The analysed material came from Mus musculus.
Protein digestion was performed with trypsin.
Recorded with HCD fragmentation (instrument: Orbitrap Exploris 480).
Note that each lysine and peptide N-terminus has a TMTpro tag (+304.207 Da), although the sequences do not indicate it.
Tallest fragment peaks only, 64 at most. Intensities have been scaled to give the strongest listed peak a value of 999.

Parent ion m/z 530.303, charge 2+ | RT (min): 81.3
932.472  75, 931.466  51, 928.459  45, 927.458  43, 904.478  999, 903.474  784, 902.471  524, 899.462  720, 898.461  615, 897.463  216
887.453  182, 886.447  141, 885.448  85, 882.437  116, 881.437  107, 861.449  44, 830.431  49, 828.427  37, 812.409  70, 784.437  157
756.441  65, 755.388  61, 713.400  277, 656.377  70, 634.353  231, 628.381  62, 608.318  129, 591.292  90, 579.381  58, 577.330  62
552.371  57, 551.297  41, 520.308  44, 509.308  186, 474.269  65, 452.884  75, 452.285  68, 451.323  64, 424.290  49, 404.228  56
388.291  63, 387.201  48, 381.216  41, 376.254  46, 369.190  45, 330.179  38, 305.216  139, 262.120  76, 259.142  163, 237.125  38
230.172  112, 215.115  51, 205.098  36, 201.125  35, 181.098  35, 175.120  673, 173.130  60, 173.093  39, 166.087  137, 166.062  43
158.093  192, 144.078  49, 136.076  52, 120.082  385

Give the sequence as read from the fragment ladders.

The precursor ion (m/z 530.303, charge 2+) has a neutral mass of 1058.591 Da.

y series read C-terminus first; origin at water plus a proton (19.018):
y1 175.120: +156.102 = R
y? 404.228: +229.108 = a gap that fits Q + T (order open)
y? 551.297: +147.069 = F
y? 608.318: +57.021 = G
From the final y ion to the full peptide (MH+): 451.28 = F with the terminal +304.21

With a proton (1.007) as the starting point, the b ladder from the N-terminus reads:
b1 452.285: +451.278 = F with the terminal +304.21
b2 509.308: +57.023 = G
b3 656.377: +147.069 = F
b4 713.400: +57.023 = G
b5 784.437: +71.037 = A
Whole peptide (MH+, less water) minus the last b ion: 257.15 = a gap that fits R + T (order open)

From b 784.437, y 175.120 and the neutral mass: 101.05 = T

Sequence matched: FGFGATR (theoretical mass 1058.583 Da).

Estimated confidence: confident, 99%
Fragment matches: y1 = 175.120, y4 = 404.228, y5 = 551.297, y6 = 608.318, b1 = 452.285, b2 = 509.308, b3 = 656.377, b4 = 713.400, b5 = 784.437, y1-NH3 = 158.093, y2-NH3 = 259.142, y3-NH3 = 330.179, y4-NH3 = 387.201, y6-NH3 = 591.292, a1 = 424.290, a3 = 628.381, a5 = 756.441, int(GFG) = 262.120, imm F = 120.082, intact tag = 305.216